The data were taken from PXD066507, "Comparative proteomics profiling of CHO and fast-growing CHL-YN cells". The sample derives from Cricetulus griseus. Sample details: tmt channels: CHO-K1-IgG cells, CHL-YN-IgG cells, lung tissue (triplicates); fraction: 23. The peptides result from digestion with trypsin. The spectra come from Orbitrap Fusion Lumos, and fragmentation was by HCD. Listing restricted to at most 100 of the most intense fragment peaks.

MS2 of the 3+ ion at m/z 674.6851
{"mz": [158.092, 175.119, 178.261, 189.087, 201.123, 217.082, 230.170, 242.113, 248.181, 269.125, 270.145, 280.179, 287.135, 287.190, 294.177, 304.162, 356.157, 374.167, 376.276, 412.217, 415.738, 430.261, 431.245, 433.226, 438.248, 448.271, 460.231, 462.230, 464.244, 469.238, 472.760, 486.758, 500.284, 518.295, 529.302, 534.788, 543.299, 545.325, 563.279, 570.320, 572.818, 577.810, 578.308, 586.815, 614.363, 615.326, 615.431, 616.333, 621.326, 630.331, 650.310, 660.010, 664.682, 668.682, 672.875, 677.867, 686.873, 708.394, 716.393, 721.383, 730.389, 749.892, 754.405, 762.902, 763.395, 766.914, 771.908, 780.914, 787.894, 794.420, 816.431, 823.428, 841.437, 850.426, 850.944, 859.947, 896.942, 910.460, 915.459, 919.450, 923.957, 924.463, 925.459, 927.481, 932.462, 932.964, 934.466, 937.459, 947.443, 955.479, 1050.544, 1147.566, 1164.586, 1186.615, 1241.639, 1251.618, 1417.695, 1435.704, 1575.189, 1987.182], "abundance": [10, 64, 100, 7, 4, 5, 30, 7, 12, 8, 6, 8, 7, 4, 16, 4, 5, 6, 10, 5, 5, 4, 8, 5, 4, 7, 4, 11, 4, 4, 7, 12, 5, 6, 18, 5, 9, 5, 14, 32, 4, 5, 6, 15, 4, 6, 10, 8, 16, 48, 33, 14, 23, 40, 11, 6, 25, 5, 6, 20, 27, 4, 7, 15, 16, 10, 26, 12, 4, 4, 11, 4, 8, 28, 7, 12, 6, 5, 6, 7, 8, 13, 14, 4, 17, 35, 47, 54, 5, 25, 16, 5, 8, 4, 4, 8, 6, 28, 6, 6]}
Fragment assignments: 158.092 [y1-NH3] | 175.119 [y1] | 189.087 [internal ST] | 201.123 [internal LS] | 217.082 [internal SE] | 230.170 [tag ion] | 287.135 [y2-NH3] | 287.190 [b1] | 294.177 [b4 2+] | 304.162 [y2] | 374.167 [y3-NH3] | 431.245 [b3] | 460.231 [y9-H2O 2+] | 462.230 [y4] | 469.238 [y9 2+] | 486.758 [b8 2+] | 534.788 [b9-NH3 2+] | 543.299 [b9 2+] | 563.279 [y5] | 570.320 [b4-NH3] | 577.810 [b10-H2O 2+] | 578.308 [b10-H2O 2+ isotope] | 586.815 [b10 2+] | 621.326 [b11-H2O 2+] | 630.331 [b11 2+] | 650.310 [y6] | 668.682 [precursor-H2O 3+] | 677.867 [b12-H2O 2+] | 686.873 [b12 2+] | 721.383 [b13-H2O 2+] | 730.389 [b13 2+] | 754.405 [b6-NH3] | 763.395 [y7] | 771.908 [b14-H2O 2+] | 780.914 [b14 2+] | 787.894 [y15-NH3 2+] | 816.431 [b15 2+] | 841.437 [b7-NH3] | 850.426 [y8] | 850.944 [b16-H2O 2+] | 859.947 [b16 2+] | 915.459 [b17-H2O 2+] | 919.450 [y9-H2O] | 924.463 [b17 2+] | 937.459 [y9] | 955.479 [b8-NH3] | 1050.544 [y10] | 1147.566 [y11-NH3] | 1164.586 [y11] | 1241.639 [b11-H2O] | 1251.618 [y12] | 1417.695 [y14-H2O] | 1435.704 [y14]
Suggested sequence: [+229.1629]-GGSRPSSNLSSLSTASER
Est. probability: 99%
Mass error: -0.3 ppm
Share of listed intensity explained: 61%
Precursor neutral mass: 2021.033 Da
Residues whose order the peaks leave open: G2-S3, P5-S6